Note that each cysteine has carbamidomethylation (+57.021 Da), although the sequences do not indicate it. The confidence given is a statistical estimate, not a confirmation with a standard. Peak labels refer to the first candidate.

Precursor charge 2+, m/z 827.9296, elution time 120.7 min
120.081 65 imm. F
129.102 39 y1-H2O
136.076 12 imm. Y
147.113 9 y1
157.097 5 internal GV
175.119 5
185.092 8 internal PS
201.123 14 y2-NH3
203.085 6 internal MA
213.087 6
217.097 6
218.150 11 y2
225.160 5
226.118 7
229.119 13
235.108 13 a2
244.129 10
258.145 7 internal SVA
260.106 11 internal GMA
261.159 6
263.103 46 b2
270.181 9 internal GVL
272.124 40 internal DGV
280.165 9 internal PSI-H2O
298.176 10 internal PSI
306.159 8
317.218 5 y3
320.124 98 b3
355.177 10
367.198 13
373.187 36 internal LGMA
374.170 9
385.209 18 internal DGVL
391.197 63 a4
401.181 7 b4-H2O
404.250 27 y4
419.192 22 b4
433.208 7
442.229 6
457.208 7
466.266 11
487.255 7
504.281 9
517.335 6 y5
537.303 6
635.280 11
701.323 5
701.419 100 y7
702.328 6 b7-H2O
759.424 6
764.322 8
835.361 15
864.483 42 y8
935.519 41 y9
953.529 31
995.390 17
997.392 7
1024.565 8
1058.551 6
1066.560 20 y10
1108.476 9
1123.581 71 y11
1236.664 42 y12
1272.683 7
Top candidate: FDGVLGMAYPSISVAK (confidence 0.99)
Modifications: none; Error: +0.6 ppm; Explained intensity: 77%; Cleavages seen: 13 of 15; Source protein: Peptidase A1 domain-containing protein (napsa, A0A8C4DUY8); Neutral mass: 1653.845 Da

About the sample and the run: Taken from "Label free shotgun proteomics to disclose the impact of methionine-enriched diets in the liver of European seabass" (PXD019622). The sample is from Dicentrarchus labrax. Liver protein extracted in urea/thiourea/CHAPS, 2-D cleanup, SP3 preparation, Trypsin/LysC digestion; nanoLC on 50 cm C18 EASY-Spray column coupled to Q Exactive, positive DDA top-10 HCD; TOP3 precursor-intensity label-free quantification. Recorded for this sample: material: liver; time: 85 days of feeding. Peptides were generated by digestion with trypsin. Data were collected on Q Exactive.